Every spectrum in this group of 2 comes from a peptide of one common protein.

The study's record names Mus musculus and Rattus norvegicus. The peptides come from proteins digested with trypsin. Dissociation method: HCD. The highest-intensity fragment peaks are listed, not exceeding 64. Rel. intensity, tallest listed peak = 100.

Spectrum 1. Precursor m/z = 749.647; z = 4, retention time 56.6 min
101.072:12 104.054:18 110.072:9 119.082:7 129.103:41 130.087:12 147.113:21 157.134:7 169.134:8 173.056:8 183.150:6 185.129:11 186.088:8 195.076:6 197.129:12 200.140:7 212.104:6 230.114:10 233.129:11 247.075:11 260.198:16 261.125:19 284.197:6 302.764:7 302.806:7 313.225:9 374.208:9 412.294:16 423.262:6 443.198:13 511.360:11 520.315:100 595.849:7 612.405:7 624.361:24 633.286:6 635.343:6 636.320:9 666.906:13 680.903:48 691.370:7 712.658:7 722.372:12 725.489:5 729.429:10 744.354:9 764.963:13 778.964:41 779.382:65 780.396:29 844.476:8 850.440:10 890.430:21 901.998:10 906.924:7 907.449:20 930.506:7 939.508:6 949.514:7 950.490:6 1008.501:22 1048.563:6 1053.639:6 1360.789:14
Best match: KALVVTIQEAHGLPVMDGQTQGSDPYIK
Estimated probability: 0.99
Fragment assignments: 101.072 = imm(Q), 104.054 = imm(M), 110.072 = imm(H), 129.103 = y1-H2O, 130.087 = y1-NH3, 147.113 = y1, 157.134 = int. AL-CO, 169.134 = int. PV-CO, 173.056 = int. DG, 185.129 = int. AL, 186.088 = int. GQ, 197.129 = int. PV, 200.140 = b2, 212.104 = int. QT-H2O, 230.114 = int. QT, 233.129 = int. PY-CO, 247.075 = int. MD, 260.198 = y2, 261.125 = int. PY, 284.197 = int. ALV, 313.225 = b3, 374.208 = int. PYI, 412.294 = b4, 423.262 = y3, 443.198 = int. PVMD, 511.360 = b5, 520.315 = y4, 595.849 = b11^2, 612.405 = b6, 624.361 = b12^2, 635.343 = y5, 680.903 = b13^2, 722.372 = y6, 725.489 = b7, 729.429 = b14^2, 778.964 = b15^2, 844.476 = b16^2, 890.430 = y8-NH3, 901.998 = b17^2, 907.449 = y8, 930.506 = b18^2, 950.490 = b27^3, 1008.501 = y9, 1053.639 = b10, 1360.789 = b13

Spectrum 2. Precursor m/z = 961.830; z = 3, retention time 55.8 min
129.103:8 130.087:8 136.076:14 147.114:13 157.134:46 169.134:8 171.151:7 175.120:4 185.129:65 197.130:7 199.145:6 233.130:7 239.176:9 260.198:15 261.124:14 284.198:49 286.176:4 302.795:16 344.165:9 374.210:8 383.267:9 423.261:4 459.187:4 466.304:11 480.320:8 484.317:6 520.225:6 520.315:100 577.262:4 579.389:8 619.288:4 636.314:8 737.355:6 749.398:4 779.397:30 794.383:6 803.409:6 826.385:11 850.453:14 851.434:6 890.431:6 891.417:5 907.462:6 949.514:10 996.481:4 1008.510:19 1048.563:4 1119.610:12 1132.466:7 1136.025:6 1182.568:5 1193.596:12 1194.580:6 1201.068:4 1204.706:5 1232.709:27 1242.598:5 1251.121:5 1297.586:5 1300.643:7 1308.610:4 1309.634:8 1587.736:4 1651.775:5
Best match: ALVVTIQEAHGLPVM[+15.9949]DGQTQGSDPYIK
Estimated probability: 0.99
Fragment assignments: 129.103 = y1-H2O, 130.087 = y1-NH3, 136.076 = imm(Y), 147.114 = y1, 157.134 = a2, 169.134 = int. PV-CO, 171.151 = int. VV-CO, 185.129 = b2, 197.130 = int. PV, 199.145 = int. VV, 233.130 = int. PY-CO, 260.198 = y2, 261.124 = int. PY, 284.198 = b3, 344.165 = int. PVM[+15.9949], 374.210 = int. PYI, 383.267 = b4, 423.261 = y3, 466.304 = b5-H2O, 484.317 = b5, 520.315 = y4, 579.389 = b6-H2O, 779.397 = y7, 826.385 = y15^2, 890.431 = y8-NH3, 907.462 = y8, 1008.510 = y9, 1119.610 = b11, 1182.568 = b23^2, 1193.596 = y11, 1204.706 = a12, 1232.709 = b12, 1242.598 = y23-NH3^2, 1251.121 = y23^2, 1300.643 = y24^2, 1308.610 = y12, 1651.775 = y15

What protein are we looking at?
Synaptotagmin-11 (Syt11, O08835, Rattus norvegicus).

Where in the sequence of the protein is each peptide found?
KALVVTIQEAHGLPVMDGQTQGSDPYIK (171-198), ALVVTIQEAHGLPVMDGQTQGSDPYIK (172-198).

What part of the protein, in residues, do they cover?
28 of 430 amino acid residues (7%).